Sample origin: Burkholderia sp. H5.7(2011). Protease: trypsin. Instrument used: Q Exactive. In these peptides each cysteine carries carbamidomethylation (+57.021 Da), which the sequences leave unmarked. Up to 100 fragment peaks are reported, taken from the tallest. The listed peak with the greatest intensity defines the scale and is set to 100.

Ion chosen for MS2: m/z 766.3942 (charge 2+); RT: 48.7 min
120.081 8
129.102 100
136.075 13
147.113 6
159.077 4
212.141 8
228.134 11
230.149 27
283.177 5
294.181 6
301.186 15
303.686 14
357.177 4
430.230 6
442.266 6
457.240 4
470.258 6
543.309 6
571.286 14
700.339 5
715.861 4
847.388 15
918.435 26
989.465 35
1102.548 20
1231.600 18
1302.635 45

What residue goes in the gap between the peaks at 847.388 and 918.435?
The distance between the peaks is 71.047, which fits the residue mass of alanine (A), 71.037.

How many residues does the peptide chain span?
Length: 13 residues.

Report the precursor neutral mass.
It is 1530.774 Da, since (m/z − 1.00728) × 2 gives that value.

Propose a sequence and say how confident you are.
TKAEIAAFENYFK
How sure: 0.99

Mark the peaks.
immonium F 120.081
y1-H2O 129.102
immonium Y 136.075
y1 147.113
b2-H2O 212.141
b2 230.149
b3-H2O 283.177
y2 294.181
b3 301.186
b4 430.230
int. KAEI 442.266
y3 457.240
b5 543.309
y4 571.286
y5 700.339
y12(2+) 715.861
y6 847.388
y7 918.435
y8 989.465
y9 1102.548
y10 1231.600
y11 1302.635